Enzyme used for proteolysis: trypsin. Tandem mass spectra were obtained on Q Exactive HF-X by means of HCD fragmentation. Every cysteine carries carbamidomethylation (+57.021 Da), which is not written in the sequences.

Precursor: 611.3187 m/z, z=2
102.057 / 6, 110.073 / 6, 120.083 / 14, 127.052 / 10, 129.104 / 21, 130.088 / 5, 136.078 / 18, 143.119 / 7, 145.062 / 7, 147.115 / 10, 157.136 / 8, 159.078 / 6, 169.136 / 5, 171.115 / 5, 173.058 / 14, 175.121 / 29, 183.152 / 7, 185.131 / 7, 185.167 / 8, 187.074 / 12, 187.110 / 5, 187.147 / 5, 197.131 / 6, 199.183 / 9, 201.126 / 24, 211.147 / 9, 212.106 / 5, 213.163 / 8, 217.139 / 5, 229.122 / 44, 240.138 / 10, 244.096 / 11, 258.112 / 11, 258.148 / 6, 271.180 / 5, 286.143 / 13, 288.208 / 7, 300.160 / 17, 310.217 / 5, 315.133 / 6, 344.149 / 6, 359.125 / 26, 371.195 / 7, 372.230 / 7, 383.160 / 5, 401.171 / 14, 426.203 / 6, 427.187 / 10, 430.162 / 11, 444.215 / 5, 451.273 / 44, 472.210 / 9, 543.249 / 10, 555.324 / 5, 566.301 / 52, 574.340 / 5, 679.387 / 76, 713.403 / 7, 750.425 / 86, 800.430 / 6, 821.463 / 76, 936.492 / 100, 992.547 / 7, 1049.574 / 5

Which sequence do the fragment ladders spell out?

The 2+ precursor at m/z 611.3187 corresponds to a neutral mass of 1220.623 Da.

Reading from the C-terminal end, the y series starts at water plus a proton (19.018):
y1 175.121: +156.103 = R
y2 288.208: +113.087 = L/I
y3 451.273: +163.065 = Y
y4 566.301: +115.028 = D
y5 679.387: +113.086 = L/I
y6 750.425: +71.038 = A
y7 821.463: +71.038 = A
y8 936.492: +115.029 = D
y9 1049.574: +113.082 = L/I
Remaining mass between the last y ion and MH+: 172.06 = a gap, perhaps D + G

b series, read from the N-terminus, beginning at a proton (1.007):
b2 173.058: +172.051 = a gap, perhaps D + G
b3 286.143: +113.085 = L/I
b4 401.171: +115.028 = D
b5 472.210: +71.039 = A
b6 543.249: +71.039 = A

Putting the steps together: (172.051 Da)LDAALDYLR. This is not a full sequence. Leu and Ile weigh the same, so both are written L.

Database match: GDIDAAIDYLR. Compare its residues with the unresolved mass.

GD weighs 172.048, for the gap of 172.051.
Calculated mass 1220.604 Da; observed 1220.623 Da.

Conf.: 0.99
What each peak is:
136.08: imm(Y)
145.06: a2
157.14: AI-CO internal
159.08: DA-CO internal
173.06: b2
175.12: y1
185.13: AI internal
187.07: DA internal
201.13: DI-CO internal
229.12: DI internal
258.11: DAA internal
258.15: a3
271.18: y2-NH3
286.14: b3
288.21: y2
300.16: IDA internal
344.15: DID internal
371.20: IDAA internal
383.16: b4-H2O
401.17: b4
444.22: a5
451.27: y3
472.21: b5
543.25: b6
566.30: y4
679.39: y5
750.43: y6
821.46: y7
936.49: y8
1049.57: y9